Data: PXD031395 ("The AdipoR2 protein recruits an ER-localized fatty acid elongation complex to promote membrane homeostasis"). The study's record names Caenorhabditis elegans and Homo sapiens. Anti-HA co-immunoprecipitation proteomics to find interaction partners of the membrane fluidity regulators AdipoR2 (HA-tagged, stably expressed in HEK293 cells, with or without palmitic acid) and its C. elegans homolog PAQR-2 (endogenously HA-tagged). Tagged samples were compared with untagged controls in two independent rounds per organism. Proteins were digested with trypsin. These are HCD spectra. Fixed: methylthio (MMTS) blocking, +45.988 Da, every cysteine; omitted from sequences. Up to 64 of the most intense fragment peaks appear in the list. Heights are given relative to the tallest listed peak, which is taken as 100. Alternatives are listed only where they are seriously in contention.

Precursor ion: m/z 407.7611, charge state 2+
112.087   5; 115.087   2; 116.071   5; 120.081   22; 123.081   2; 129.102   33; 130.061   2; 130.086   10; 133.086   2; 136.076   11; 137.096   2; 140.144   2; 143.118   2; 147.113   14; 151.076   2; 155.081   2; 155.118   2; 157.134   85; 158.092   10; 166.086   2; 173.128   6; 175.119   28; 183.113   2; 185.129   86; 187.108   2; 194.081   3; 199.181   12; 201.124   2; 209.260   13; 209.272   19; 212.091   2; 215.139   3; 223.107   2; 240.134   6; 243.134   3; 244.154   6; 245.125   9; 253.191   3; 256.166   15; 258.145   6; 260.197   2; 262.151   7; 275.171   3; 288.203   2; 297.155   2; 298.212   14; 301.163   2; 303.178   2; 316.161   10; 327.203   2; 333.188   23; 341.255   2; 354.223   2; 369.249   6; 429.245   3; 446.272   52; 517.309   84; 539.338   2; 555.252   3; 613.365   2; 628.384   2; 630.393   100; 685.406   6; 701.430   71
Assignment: IALALASR
Probability correct: 99%
Elemental formula: C36H67N11O10
Calculated mass: 813.5072 Da
Precursor error: +0.5 ppm
Share of listed intensity explained: 72%
Bonds covered: 7 of 7
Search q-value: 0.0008
Protein's organism: Homo sapiens
Precursor neutral mass: 813.508 Da
Residues the ladder does not order: none
Fragment annotation: 630.393 y6+, 185.129 b2+, 157.134 a2+, 517.309 y5+, 701.430 y7+, 446.272 y4+, 175.119 y1+, 333.188 y3+, 256.166 internal ALA, 298.212 b3+, 158.092 y1-NH3+, 316.161 y3-NH3+, 245.125 y2-NH3+, 262.151 y2+, 369.249 b4+, 112.087 Imm-R-NH3, 429.245 y4-NH3+, 613.365 y6-NH3+, 341.255 a4+